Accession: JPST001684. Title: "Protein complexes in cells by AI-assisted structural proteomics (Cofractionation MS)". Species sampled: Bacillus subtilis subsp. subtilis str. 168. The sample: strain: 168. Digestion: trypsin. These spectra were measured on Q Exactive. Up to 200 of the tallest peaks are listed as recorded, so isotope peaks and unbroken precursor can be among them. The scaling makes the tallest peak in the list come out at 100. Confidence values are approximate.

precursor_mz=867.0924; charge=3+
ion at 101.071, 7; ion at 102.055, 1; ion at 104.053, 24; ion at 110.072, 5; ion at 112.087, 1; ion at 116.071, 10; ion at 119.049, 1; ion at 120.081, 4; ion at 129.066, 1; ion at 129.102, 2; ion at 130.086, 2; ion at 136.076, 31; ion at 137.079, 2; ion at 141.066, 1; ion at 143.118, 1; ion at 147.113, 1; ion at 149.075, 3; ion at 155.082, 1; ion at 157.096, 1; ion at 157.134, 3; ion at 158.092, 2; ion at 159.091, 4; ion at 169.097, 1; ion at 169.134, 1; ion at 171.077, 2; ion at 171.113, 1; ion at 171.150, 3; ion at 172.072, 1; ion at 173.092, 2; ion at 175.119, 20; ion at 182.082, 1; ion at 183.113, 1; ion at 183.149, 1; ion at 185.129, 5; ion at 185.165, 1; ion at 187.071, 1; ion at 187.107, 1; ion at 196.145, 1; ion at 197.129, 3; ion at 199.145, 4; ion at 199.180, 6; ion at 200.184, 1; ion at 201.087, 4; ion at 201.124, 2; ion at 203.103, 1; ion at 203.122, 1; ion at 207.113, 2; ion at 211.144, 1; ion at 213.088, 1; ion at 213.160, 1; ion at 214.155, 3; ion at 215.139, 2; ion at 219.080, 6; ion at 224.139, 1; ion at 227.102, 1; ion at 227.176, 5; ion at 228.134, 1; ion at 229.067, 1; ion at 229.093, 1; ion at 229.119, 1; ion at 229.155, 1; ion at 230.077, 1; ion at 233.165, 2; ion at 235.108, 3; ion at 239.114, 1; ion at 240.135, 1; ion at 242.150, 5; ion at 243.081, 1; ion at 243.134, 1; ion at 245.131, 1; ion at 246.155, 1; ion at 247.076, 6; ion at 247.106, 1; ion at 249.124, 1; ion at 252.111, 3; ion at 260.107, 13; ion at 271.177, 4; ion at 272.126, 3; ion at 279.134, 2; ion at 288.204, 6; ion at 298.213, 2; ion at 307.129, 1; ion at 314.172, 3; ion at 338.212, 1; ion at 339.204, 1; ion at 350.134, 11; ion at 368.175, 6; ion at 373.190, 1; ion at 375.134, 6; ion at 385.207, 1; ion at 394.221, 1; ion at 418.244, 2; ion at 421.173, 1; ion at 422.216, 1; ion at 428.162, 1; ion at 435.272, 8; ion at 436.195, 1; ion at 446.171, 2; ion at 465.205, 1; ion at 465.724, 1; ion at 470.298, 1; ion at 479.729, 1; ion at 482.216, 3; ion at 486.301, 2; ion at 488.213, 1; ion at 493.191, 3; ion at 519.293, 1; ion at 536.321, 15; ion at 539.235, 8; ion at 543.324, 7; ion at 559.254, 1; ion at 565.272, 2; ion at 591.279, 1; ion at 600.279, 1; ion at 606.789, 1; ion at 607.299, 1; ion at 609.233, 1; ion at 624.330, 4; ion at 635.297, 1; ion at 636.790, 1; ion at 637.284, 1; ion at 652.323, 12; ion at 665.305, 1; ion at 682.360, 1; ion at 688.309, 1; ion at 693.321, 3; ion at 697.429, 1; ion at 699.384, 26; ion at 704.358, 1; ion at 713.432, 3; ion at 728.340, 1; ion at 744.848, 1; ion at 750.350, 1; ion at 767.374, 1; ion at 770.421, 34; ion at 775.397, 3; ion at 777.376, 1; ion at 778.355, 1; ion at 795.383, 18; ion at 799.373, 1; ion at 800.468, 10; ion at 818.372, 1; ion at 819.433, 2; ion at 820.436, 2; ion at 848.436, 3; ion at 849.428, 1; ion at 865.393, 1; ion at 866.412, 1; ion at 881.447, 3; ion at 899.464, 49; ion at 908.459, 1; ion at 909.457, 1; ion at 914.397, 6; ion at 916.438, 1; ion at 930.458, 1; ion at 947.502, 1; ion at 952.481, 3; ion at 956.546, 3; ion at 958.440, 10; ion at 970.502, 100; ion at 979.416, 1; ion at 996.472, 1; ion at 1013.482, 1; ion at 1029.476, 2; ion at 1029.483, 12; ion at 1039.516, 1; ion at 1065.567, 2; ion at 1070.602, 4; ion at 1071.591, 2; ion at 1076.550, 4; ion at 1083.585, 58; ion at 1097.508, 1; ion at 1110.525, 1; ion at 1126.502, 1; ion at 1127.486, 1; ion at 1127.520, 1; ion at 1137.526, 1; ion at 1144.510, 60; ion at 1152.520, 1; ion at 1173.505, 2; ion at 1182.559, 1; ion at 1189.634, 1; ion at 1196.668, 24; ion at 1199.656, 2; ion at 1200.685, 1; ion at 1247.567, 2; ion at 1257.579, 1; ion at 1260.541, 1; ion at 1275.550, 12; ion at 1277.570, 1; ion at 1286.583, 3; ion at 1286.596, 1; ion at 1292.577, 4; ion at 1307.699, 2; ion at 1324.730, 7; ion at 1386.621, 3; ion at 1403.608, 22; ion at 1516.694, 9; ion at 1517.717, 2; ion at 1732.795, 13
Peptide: MVHNGIE[+14.0157]YADMQLIAEAYTFLR
Conf.: 90%
Modifications: methylation on E7 | Elemental formula: C117H179N29O34S2 | Share of listed intensity explained: 78% | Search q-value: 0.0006 | Taxon: Bacillus subtilis | Measured neutral mass: 2598.255 Da
Interpreted peaks:
imm(Q) 101.071
imm(E) 102.055
imm(M) 104.053
imm(H) 110.072
imm(R-NH3) 112.087
imm(F) 120.081
imm(Y) 136.076
imm(Y) iso1 137.079
internal GI-CO 143.118
internal IA-CO 157.134
y1-NH3+ 158.092
internal GI 171.113
internal NG 172.072
internal AE-CO 173.092
y1+ 175.119
internal IA 185.129
internal AD 187.071
internal LI-CO 199.180
internal LI-CO iso1 200.184
internal AE 201.087
a2+ 203.122
internal YA-CO 207.113
internal QL-CO 214.155
internal DM-CO 219.080
internal LI 227.176
internal YA 235.108
internal QL 242.150
internal DM 247.076
internal TF 249.124
internal HN 252.111
internal MQ 260.107
y2-NH3+ 271.177
internal AEA 272.126
internal E[+14.0157]Y-CO 279.134
y2+ 288.204
internal LIA 298.213
internal E[+14.0157]Y 307.129
internal GIE[+14.0157] 314.172
internal YAD 350.134
b3+ 368.175
internal MQL 373.190
internal DMQ 375.134
internal IAEA 385.207
y3-NH3+ 418.244
internal HNGI 422.216
y3+ 435.272
internal ADMQ 446.171
b8++ 479.729
b4+ 482.216
internal E[+14.0157]YAD 493.191
y4-NH3+ 519.293
y4+ 536.321
b5+ 539.235
a6+ 624.330
b6-NH3+ 635.297
b6+ 652.323
y5-NH3+ 682.360
y5+ 699.384
y6+ 770.421
b7-H2O+ 777.376
b7-NH3+ 778.355
b7+ 795.383
y7-H2O+ 881.447
y7+ 899.464
a8+ 930.458
y8-H2O+ 952.481
b8+ 958.440
y8+ 970.502
b9+ 1029.483
y9-H2O+ 1065.567
y9+ 1083.585
b10-H2O+ 1126.502
b10-NH3+ 1127.486
b10+ 1144.510
y10+ 1196.668
b11+ 1275.550
y11-NH3+ 1307.699
y11+ 1324.730
b12+ 1403.608
b13+ 1516.694